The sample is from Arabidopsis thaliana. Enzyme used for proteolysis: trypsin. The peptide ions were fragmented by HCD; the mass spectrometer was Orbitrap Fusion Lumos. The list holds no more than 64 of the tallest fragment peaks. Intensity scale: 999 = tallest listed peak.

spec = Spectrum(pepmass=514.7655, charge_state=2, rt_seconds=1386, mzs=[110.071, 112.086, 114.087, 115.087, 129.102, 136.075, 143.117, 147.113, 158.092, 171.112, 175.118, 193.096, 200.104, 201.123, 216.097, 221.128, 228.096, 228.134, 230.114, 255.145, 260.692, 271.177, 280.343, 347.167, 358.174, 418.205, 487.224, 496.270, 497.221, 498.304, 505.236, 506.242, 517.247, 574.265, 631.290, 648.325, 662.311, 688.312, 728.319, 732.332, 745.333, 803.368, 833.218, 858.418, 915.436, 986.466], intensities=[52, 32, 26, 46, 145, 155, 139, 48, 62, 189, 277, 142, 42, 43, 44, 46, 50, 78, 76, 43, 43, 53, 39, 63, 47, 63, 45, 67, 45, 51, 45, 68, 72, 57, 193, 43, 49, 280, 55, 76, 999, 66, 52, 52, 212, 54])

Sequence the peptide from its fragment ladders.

The neutral mass calculated from the precursor m/z 514.7655 and charge 2+ is 1027.516 Da.

y ions, from the C-terminus, starting at water plus a proton (19.018):
y1 175.118: +156.100 = R
y 517.247: +342.129 = unidentified residues
y 574.265: +57.018 = G
y 631.290: +57.025 = G
y 688.312: +57.022 = G
y 745.333: +57.021 = G
y 858.418: +113.085 = L/I
y 915.436: +57.018 = G
Subtract the last y ion from the whole peptide (MH+): 113.09 = L/I

Result: LGLGGGG{342.129}R, incomplete where a mass is shown. Any L could be I.

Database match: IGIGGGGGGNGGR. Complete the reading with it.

The gap of 342.129 is GGNGG, calculated 342.129.
Calculated mass 1027.516 Da; observed 1027.516 Da.

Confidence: confident, 99%
Interpreted peaks:
imm. R-NH3: 112.086
a2+: 143.117
y1-NH3+: 158.092
b2+: 171.112
y1+: 175.118
internal-GIG: 228.134
y6+: 517.247
y7+: 574.265
y8+: 631.290
y9+: 688.312
y10+: 745.333
y11+: 858.418
y12+: 915.436